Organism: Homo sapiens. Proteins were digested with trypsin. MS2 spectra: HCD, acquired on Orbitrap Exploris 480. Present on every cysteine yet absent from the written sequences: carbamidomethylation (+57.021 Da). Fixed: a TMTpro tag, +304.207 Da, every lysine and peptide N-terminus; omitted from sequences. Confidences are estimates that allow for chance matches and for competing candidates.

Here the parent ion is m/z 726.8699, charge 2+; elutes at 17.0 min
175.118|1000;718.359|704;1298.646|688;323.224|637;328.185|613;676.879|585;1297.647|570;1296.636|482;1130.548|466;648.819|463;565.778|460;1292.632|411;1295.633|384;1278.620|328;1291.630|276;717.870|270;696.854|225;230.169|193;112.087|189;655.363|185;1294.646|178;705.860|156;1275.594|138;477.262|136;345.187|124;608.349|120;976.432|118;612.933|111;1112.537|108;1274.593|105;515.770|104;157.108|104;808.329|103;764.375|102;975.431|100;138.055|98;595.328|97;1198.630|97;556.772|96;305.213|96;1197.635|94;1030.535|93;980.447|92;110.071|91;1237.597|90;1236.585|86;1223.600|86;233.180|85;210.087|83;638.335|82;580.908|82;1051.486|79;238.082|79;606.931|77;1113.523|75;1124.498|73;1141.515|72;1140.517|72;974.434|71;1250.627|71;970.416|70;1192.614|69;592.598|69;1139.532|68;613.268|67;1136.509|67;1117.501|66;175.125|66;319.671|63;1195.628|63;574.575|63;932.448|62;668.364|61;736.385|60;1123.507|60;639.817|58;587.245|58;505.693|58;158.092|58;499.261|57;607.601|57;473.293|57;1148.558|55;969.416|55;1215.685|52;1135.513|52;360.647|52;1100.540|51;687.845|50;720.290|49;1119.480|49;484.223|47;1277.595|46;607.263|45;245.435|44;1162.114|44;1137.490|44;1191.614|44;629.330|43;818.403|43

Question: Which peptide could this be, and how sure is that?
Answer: SENESEAARR
Reliability: 98%

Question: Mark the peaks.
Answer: y1 (175.118); y4 (473.293); y6²⁺ (345.187); y7 (818.403); y8 (932.448); b4 (764.375); b6 (980.447); b7 (1051.486); b9 (1278.620); b9²⁺ (639.817); y1-H2O (157.108); y1-NH3 (158.092); a9 (1250.627); prec-H2O²⁺ (717.870); prec-NH3²⁺ (718.359); imm R-NH3 (112.087); cleaved tag (305.213)

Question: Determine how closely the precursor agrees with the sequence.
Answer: The theoretical value, m/z 726.8717, yields a relative error of -2.5 ppm.

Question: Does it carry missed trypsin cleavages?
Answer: 1 found, after R9.

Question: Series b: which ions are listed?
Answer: b4, b6, b7 and b9.

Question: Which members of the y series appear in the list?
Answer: y1, y4, y6, y7 and y8.